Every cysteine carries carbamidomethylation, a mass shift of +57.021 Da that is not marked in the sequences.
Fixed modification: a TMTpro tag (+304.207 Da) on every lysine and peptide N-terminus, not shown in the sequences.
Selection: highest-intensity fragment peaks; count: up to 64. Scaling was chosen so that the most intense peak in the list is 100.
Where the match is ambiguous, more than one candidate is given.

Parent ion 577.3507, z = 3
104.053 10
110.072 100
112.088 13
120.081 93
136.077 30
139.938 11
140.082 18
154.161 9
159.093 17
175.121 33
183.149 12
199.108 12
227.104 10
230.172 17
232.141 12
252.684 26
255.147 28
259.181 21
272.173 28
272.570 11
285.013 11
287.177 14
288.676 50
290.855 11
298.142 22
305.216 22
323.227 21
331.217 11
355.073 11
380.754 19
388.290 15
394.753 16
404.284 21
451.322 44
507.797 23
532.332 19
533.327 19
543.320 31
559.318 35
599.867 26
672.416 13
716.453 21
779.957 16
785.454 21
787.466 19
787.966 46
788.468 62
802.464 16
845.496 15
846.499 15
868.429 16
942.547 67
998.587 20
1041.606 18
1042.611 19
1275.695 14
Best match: RDIVPEALFLPR
Probability correct: 99%
Calculated mass: 1729.0211 Da
Precursor error: +5.3 ppm
Explained intensity: 45%
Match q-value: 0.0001
From protein: Cadherin-6 (Cdh6, P97326)
Location: 690-701
Taxon: Mus musculus
Order taken from the database: R1-D2, F9-L10
Marked peaks:
m/z 175.121: y1+
m/z 272.173: y2+
m/z 532.332: y4+
m/z 716.453: y6+
m/z 845.496: y7+
m/z 942.547: y8+
m/z 1041.606: y9+
m/z 288.676: b2++
m/z 394.753: b4++
m/z 507.797: b6++
m/z 543.320: b7++
m/z 599.867: b8++
m/z 255.147: y2-NH3+
m/z 559.318: b2-NH3+
m/z 672.416: b3-NH3+
m/z 298.142: PEA internal
m/z 112.088: immonium R-NH3
m/z 120.081: immonium F
m/z 305.216: tag ion
m/z 846.499: y7+ 13C
m/z 1042.611: y9+ 13C

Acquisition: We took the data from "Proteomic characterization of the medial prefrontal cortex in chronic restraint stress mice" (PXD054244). The material is from Mus musculus. Conditions of this sample: material: medial prefrontal cortex. The digest was prepared with trypsin. Mass spectrometer used: Orbitrap Fusion Lumos.